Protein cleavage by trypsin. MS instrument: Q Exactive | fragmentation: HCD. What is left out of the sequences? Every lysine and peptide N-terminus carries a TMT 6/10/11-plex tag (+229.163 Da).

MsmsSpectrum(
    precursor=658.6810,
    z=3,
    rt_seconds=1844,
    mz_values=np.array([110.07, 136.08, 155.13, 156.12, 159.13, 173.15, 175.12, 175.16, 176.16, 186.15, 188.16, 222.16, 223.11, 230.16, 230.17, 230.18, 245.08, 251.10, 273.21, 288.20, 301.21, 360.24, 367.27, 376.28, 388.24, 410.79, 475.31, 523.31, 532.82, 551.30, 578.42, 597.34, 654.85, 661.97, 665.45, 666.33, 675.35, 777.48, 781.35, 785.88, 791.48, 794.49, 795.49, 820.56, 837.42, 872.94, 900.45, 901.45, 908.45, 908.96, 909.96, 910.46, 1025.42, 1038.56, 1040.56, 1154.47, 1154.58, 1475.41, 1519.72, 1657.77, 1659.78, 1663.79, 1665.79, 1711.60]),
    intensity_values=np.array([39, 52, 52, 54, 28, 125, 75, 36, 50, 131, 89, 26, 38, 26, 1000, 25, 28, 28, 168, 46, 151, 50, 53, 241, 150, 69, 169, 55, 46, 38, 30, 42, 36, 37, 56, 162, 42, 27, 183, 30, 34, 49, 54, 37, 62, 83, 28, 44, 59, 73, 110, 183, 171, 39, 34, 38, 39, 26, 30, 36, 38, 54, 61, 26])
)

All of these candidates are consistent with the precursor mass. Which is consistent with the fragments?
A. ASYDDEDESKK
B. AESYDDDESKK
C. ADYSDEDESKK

ASYDDEDESKK, labeled A.

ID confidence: 99%
Fragment annotation: tag ion (230.17), y1 (376.28), b5 (781.35), b7 (1025.42), y4²⁺ (475.31), a1 (273.21), b4 (666.33), b1 (301.21), b2 (388.24), y3²⁺ (410.79), y10²⁺ (837.42), a3 (523.31), y2²⁺ (367.27), Y immonium (136.08), a2 (360.24), y5²⁺ (532.82), y6²⁺ (597.34), b8 (1154.47), b3 (551.30), y3 (820.56), y7²⁺ (654.85)